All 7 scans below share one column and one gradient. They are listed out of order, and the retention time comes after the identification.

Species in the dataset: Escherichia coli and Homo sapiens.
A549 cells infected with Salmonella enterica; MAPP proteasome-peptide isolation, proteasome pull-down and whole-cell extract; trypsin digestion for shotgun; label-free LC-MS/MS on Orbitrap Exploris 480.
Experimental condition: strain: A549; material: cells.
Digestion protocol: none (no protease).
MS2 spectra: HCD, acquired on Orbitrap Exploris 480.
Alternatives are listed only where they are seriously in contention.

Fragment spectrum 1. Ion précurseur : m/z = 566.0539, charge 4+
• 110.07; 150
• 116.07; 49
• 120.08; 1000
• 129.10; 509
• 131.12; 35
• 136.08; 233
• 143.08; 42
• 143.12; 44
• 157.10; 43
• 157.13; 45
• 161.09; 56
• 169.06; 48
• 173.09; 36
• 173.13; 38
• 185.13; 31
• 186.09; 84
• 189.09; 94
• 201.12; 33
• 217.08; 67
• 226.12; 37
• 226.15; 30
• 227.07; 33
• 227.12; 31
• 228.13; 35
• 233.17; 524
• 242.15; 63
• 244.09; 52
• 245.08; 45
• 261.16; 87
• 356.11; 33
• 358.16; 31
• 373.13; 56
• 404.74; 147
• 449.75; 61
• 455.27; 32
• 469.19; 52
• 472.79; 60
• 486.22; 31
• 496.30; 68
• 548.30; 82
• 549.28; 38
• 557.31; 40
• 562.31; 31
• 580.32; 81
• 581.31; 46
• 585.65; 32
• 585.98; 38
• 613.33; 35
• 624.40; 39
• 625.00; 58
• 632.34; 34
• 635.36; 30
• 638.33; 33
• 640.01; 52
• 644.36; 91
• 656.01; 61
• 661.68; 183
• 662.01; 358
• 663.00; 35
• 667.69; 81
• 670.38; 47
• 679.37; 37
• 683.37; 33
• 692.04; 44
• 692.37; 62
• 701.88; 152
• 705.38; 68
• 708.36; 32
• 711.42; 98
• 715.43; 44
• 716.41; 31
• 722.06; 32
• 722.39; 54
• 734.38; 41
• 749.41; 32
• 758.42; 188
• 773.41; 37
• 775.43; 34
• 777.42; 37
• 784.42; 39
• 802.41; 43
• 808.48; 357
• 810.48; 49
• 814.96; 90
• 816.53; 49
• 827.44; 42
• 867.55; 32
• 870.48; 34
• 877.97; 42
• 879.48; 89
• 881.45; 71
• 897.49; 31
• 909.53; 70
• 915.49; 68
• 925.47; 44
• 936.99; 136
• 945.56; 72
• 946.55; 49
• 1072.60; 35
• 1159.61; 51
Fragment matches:
227.12 y2
496.30 y4
624.40 y5
711.42 y6
808.48 y7
404.74 y7²⁺
909.53 y8
455.27 y8²⁺
1072.60 y9
1159.61 y10
580.32 y10²⁺
644.36 y11²⁺
701.88 y12²⁺
758.42 y13²⁺
814.96 y14²⁺
879.48 y15²⁺
936.99 y16²⁺
625.00 y16³⁺
667.69 y17³⁺
705.38 y18³⁺
261.16 b2
635.36 y11-H2O²⁺
749.41 y13-H2O²⁺
870.48 y15-H2O²⁺
233.17 a2
217.08 int. DE-CO
227.07 int. DE-H2O
242.15 int. LQ
244.09 int. QD
245.08 int. DE
358.16 int. DEI
373.13 int. QDE
486.22 int. LQDE
110.07 immonium H
120.08 immonium F
136.08 immonium Y
Candidates:
* FLQDEIIDKSYTPSKIRHA (confidence 99%)
RT: 47.5 min

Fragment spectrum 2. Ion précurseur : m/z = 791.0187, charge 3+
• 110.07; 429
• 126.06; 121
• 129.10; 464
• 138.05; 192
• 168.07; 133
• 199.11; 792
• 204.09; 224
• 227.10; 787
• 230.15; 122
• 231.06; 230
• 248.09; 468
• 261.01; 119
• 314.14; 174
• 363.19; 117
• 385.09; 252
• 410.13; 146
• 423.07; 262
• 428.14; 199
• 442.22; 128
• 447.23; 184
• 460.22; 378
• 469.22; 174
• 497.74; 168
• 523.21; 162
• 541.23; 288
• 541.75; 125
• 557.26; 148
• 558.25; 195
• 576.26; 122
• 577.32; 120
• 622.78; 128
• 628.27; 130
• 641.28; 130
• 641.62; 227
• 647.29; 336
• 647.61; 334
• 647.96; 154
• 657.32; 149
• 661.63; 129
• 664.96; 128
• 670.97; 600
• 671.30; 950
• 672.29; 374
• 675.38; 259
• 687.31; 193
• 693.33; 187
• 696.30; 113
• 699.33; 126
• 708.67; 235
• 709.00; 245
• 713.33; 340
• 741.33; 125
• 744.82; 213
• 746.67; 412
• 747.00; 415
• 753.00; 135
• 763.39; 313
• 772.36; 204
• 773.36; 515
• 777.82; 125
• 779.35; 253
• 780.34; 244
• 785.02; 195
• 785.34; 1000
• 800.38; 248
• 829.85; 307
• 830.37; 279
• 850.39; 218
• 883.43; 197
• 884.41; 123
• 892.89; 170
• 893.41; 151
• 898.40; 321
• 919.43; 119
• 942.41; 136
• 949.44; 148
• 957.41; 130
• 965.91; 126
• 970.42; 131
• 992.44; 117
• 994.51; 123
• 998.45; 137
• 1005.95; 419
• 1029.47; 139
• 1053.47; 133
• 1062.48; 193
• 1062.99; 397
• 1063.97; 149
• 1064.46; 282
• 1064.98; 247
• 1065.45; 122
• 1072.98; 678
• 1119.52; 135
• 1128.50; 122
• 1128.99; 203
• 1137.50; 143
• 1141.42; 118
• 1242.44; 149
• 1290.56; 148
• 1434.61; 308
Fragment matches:
248.09 y2
576.26 y6
713.33 y7
883.43 y9
442.22 y9²⁺
998.45 y10
1290.56 y12
1434.61 y14
850.39 y16²⁺
1029.47 y19²⁺
1072.98 y20²⁺
1137.50 y21²⁺
227.10 b2
314.14 b3
557.26 b5
672.29 b6
800.38 b7
469.22 b8²⁺
497.74 b9²⁺
622.78 b11²⁺
687.31 b12²⁺
744.82 b13²⁺
780.34 b14²⁺
898.40 b16²⁺
970.42 b18²⁺
1005.95 b19²⁺
1062.48 b20²⁺
1119.52 b21²⁺
231.06 y2-NH3
558.25 y6-H2O
696.30 y7-NH3
777.82 y15-NH3²⁺
1063.97 y20-H2O²⁺
1128.50 y21-H2O²⁺
1128.99 y21-NH3²⁺
919.43 b8-H2O
460.22 b8-H2O²⁺
1064.46 b10-NH3
1053.47 b20-H2O²⁺
199.11 a2
785.02 p-H2O³⁺
785.34 p-NH3³⁺
110.07 immonium H
1062.99 b20²⁺ M+1
Candidates:
* PESKDDKHGSYEDAVHSGALND (confidence 99%)
RT: 26.8 min

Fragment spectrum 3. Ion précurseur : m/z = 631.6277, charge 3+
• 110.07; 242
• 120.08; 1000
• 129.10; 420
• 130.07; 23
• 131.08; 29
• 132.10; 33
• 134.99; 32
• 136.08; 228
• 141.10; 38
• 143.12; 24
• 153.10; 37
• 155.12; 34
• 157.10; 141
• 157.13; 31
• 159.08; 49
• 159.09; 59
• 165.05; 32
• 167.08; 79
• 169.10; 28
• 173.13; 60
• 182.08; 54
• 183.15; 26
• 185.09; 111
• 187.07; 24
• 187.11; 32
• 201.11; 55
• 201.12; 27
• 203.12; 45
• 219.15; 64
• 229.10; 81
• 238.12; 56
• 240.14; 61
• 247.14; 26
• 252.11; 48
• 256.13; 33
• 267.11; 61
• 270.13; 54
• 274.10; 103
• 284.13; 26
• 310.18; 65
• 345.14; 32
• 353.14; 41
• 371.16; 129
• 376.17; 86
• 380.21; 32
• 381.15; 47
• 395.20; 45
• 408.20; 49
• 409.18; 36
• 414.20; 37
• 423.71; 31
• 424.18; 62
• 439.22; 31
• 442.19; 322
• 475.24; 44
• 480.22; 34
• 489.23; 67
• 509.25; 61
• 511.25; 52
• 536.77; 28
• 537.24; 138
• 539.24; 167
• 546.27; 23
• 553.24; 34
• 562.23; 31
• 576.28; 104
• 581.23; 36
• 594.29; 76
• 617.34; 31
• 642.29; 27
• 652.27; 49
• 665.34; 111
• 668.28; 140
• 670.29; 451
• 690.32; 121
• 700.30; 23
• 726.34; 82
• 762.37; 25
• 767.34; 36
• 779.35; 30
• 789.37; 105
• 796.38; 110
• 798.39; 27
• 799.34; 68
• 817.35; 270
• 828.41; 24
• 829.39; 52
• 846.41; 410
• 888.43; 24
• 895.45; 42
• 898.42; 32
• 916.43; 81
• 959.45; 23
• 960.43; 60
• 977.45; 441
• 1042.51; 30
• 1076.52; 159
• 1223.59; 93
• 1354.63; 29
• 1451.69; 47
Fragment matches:
182.08 y1
310.18 y2
439.22 y3
576.28 y4
690.32 y5
395.20 y6²⁺
846.41 y7
423.71 y7²⁺
977.45 y8
489.23 y8²⁺
1076.52 y9
1223.59 y10
1354.63 y11
1451.69 y12
726.34 y12²⁺
898.42 y16²⁺
185.09 b2
256.13 b3
371.16 b4
442.19 b5
539.24 b6
670.29 b7
817.35 b8
916.43 b9
828.41 y7-H2O
829.39 y7-NH3
959.45 y8-H2O
960.43 y8-NH3
167.08 b2-H2O
238.12 b3-H2O
353.14 b4-H2O
424.18 b5-H2O
799.34 b8-H2O
157.10 a2
414.20 a5
642.29 a7
888.43 a9
131.08 int. SA-CO
141.10 int. AP-CO
159.08 int. SA
169.10 int. AP
187.07 int. AD
201.11 int. PM-CO
219.15 int. FV-CO
229.10 int. PM
247.14 int. FV
252.11 int. NH
267.11 int. HE
274.10 int. SAD
284.13 int. DAP
345.14 int. SADA
376.17 int. PMF
381.15 int. NHE
408.20 int. GVNH
475.24 int. PMFV
480.22 int. VNHE
509.25 int. NHEK
110.07 immonium H
120.08 immonium F
136.08 immonium Y
Candidates:
* PSADAPMFVMGVNHEKY (confidence 99%)
RT: 57.9 min

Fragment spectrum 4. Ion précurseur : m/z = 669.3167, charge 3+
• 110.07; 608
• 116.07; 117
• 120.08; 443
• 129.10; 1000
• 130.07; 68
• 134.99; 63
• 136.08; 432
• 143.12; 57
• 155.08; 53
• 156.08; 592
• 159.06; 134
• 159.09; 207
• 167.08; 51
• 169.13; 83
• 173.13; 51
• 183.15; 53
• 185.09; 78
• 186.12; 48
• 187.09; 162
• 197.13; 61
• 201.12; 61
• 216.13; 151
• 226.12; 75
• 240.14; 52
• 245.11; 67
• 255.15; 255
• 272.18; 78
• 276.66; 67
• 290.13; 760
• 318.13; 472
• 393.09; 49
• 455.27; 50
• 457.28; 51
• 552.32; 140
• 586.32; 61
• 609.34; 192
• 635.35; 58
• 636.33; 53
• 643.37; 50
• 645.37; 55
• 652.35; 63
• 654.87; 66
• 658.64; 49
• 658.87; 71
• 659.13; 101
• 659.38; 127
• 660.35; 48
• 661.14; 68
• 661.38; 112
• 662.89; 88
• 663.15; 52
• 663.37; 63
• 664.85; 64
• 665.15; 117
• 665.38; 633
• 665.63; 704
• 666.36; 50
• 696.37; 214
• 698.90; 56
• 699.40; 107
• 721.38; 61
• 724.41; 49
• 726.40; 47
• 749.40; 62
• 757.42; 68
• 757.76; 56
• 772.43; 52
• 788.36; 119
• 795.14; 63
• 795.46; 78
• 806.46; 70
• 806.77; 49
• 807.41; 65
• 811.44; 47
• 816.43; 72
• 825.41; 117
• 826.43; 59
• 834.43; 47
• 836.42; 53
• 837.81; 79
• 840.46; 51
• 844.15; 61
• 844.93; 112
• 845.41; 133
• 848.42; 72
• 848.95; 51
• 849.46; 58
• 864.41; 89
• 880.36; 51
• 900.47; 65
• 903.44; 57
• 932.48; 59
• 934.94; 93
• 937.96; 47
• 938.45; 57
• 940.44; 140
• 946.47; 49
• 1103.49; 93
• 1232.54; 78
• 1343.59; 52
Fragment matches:
156.08 y1
255.15 y2
552.32 y5
276.66 y5²⁺
609.34 y6
696.37 y7
825.41 y8
940.44 y9
1103.49 y10
1232.54 y11
318.13 b2
903.44 b7
1343.59 y12-NH3
290.13 a2
110.07 immonium H
136.08 immonium Y
159.09 immonium W
Candidates:
* MWISKQEYDESGPSIVH (confidence 99%)
RT: 52.0 min

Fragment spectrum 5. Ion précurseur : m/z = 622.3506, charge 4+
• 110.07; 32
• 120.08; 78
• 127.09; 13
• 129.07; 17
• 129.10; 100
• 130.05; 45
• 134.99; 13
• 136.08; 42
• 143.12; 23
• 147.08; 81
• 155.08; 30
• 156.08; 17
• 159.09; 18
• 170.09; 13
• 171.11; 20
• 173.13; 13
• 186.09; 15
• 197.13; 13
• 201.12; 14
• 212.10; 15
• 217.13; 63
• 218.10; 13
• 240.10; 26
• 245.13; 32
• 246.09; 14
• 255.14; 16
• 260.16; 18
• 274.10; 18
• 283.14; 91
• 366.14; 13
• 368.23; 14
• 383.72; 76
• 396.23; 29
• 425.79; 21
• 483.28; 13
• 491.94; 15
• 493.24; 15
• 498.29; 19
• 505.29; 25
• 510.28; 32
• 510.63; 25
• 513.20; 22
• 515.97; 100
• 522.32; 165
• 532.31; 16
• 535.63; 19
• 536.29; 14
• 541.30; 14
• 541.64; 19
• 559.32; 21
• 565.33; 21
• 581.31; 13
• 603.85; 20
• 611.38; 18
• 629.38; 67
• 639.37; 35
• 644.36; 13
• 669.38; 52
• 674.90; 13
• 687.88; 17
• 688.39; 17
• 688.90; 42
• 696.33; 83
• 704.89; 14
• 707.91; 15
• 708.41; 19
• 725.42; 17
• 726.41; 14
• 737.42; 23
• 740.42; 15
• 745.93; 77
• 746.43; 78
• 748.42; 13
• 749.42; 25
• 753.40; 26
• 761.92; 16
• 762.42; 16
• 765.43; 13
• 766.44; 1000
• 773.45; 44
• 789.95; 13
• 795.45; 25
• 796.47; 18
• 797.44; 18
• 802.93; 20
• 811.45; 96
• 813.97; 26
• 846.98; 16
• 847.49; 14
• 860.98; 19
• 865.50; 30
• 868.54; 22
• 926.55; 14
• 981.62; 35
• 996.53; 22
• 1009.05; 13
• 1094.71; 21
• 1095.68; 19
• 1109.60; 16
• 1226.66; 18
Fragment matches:
156.08 y1
522.32 y4
669.38 y5
766.44 y6
383.72 y6²⁺
865.50 y7
155.08 b2
283.14 b3
396.23 b4
696.33 b7
603.85 b11²⁺
639.37 b12²⁺
688.90 b13²⁺
745.93 b14²⁺
811.45 b15²⁺
541.30 b15³⁺
860.98 b16²⁺
505.29 y4-NH3
749.42 y6-NH3
493.24 b5-NH3
737.42 b14-NH3²⁺
802.93 b15-NH3²⁺
127.09 a2
255.14 a3
368.23 a4
143.12 int. AV-CO
171.11 int. AV
186.09 int. GQ
197.13 int. VP
217.13 int. PF-CO
218.10 int. NM-CO
245.13 int. PF
246.09 int. NM
110.07 immonium H
120.08 immonium F
541.64 b15³⁺ M+1
746.43 b14²⁺ M+1
Candidates:
* PGQLNADLRKLAVNMVPFPRLH (confidence 99%)
RT: 77.9 min

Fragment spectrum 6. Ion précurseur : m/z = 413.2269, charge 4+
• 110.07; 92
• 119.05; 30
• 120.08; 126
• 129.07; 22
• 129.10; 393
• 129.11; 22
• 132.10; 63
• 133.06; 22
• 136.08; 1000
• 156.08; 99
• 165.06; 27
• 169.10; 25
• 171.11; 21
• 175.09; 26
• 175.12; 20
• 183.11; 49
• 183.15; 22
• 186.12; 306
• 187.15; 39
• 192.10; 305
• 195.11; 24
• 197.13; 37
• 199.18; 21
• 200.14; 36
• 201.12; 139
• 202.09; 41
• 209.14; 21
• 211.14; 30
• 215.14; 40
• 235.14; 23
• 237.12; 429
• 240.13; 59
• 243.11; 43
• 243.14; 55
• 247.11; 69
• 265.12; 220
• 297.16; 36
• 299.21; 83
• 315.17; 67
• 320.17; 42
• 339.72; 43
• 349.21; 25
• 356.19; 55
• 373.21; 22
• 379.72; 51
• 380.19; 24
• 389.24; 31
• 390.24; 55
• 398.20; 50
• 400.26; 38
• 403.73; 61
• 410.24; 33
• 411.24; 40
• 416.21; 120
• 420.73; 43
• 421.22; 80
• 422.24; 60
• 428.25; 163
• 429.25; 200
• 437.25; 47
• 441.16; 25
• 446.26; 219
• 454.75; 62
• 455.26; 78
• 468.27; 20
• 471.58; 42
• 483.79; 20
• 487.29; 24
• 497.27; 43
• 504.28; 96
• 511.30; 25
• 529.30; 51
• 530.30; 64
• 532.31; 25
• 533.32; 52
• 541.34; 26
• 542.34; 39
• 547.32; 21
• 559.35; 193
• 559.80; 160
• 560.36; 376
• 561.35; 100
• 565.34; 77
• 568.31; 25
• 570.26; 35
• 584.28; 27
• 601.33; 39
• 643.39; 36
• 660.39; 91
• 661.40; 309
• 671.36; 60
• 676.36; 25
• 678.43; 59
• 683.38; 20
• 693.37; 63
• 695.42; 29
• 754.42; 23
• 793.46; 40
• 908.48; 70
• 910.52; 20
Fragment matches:
437.25 y3
565.34 y4
678.43 y5
339.72 y5²⁺
793.46 y6
908.48 y7
454.75 y7²⁺
504.28 y8²⁺
568.31 y9²⁺
186.12 b2
416.21 b4
661.40 y5-NH3
559.80 y9-NH3²⁺
169.10 b2-NH3
398.20 b4-H2O
497.27 b5-H2O
676.36 b12-H2O²⁺
129.11 immonium R
136.08 immonium Y
Candidates:
* KGTEVQVDDIKRVY (confidence 98%)
RT: 39.2 min

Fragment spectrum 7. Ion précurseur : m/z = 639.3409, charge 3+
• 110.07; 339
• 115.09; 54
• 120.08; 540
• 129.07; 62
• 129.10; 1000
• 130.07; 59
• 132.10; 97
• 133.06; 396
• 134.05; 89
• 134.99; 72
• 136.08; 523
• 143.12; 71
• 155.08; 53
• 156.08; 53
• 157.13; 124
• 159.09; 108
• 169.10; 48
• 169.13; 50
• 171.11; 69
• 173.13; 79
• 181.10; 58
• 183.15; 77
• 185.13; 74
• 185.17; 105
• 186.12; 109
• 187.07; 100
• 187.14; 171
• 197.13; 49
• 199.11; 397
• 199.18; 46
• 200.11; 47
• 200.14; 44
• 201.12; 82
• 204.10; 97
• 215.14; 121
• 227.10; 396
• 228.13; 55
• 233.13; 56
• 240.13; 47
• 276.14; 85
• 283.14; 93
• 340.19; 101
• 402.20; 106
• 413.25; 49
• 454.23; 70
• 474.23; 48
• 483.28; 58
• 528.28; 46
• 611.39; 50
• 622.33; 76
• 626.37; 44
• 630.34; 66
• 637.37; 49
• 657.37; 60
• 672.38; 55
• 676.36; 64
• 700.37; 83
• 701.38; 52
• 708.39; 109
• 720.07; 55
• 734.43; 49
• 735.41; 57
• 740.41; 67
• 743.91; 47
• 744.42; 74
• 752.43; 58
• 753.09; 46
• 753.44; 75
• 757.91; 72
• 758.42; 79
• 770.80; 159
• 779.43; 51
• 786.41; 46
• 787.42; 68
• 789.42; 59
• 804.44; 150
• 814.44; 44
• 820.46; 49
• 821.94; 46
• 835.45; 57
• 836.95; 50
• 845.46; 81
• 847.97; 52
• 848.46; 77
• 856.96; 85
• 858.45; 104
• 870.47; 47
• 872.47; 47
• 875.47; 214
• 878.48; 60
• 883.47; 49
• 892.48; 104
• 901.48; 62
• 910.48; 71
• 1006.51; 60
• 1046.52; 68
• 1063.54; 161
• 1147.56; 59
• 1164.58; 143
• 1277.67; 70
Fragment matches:
133.06 y1
204.10 y2
402.20 y4
657.37 y6
804.44 y7
875.47 y8
1006.51 y9
1063.54 y10
1164.58 y11
1277.67 y12
845.46 y16²⁺
227.10 b2
340.19 b3
454.23 b4
752.43 b7
708.39 b13²⁺
757.91 b14²⁺
856.96 b16²⁺
892.48 b17²⁺
187.07 y2-NH3
787.42 y7-NH3
858.45 y8-NH3
1046.52 y10-NH3
1147.56 y11-NH3
630.34 y12-H2O²⁺
836.95 y16-NH3²⁺
901.48 y17-NH3²⁺
622.33 b6-NH3
735.41 b7-NH3
883.47 b17-H2O²⁺
199.11 a2
169.13 int. VP-CO
186.12 int. GK
187.14 int. LT-CO
197.13 int. VP
200.14 int. LN-CO
215.14 int. LT
228.13 int. LN
413.25 int. LNGK
120.08 immonium F
Candidates:
* PELNGKLTGMAFRVPTAN (confidence 99%)
RT: 61.3 min